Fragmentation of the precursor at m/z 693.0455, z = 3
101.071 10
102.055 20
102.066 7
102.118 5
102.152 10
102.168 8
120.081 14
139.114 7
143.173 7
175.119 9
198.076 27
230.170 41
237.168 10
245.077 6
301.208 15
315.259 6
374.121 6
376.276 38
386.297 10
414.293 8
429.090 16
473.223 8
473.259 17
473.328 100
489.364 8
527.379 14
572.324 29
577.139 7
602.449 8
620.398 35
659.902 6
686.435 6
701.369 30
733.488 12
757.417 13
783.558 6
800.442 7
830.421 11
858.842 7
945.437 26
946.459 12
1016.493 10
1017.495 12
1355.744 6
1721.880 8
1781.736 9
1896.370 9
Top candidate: [+229.1629]-AGDVEEDASQLIFPK[+229.1629]
Confidence: firm, 99%
Modifications: a TMT 6/10/11-plex tag on the N-terminus and a TMT 6/10/11-plex tag on K15
Calculated mass: 2076.1145 Da
Mass error: +0.1 ppm
Explained intensity: 59%
Cleavages seen: 9 of 14
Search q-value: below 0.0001
Protein: RNA polymerase II subunit D (Polr2d, D4A259)
Residues: 10-24
Precursor neutral mass: 2076.115 Da
Order not fixed by the main ion series: G2-D3, E6-D7, A8-L11
What each peak is: Q immonium at 101.07 | E immonium at 102.06 | F immonium at 120.08 | cleaved tag at 230.17 | y2++ at 237.17 | int ED at 245.08 | b1+ at 301.21 | int EED at 374.12 | y1+ at 376.28 | b3+ at 473.26 | y2+ at 473.33 | b4+ at 572.32 | y3+ at 620.40 | b5+ at 701.37 | y4+ at 733.49 | b7+ at 945.44

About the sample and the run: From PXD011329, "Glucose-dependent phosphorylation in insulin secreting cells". Sampled organism(s): Rattus norvegicus. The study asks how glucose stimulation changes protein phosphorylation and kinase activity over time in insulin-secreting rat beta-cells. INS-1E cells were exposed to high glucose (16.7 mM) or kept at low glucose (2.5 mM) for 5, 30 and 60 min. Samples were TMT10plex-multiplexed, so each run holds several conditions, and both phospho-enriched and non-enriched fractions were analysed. For digestion, trypsin was used. Measurements were performed with LTQ Orbitrap Elite as the instrument.